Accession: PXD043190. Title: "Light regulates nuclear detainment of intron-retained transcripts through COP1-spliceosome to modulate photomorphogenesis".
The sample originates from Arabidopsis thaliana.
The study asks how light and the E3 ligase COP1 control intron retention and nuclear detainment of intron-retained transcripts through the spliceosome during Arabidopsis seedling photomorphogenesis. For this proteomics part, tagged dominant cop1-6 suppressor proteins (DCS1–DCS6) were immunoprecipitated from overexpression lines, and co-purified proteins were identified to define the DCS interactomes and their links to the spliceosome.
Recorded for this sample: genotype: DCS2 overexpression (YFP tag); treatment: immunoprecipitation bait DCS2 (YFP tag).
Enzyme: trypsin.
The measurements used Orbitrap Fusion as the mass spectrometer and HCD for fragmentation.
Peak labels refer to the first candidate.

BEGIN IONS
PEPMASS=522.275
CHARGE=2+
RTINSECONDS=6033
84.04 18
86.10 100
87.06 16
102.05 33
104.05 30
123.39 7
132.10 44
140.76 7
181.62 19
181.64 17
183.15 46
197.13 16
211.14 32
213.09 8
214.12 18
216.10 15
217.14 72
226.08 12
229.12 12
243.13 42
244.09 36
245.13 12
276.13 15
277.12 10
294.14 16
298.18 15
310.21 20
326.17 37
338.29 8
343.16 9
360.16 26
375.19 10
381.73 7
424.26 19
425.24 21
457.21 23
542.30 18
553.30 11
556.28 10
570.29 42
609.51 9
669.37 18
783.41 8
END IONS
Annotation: 84.04 imm E-H2O; 86.10 imm L/I; 87.06 imm N; 102.05 imm E; 104.05 imm M; 132.10 y1; 183.15 internal-PI-CO; 211.14 internal-PI; 213.09 internal-DP; 214.12 internal-VN; 216.10 internal-NE-CO; 217.14 a2; 226.08 internal-NE-H2O; 229.12 internal-ID; 243.13 y2-H2O; 244.09 internal-NE; 245.13 b2; 310.21 internal-PIV; 326.17 internal-IDP; 343.16 internal-VNE; 360.16 b3; 375.19 y3; 424.26 internal-PIVN; 425.24 internal-DPIV; 457.21 b4; 542.30 a5; 553.30 internal-PIVNE; 570.29 b5; 669.37 b6; 783.41 b7
Match: MIDPIVNEL, probability 99%
PTMs: none
Molecular formula: C46H78N10O15S
Explained intensity: 84%
Bonds covered: 7 of 8
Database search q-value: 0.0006
Specificity: one end was not made by the enzyme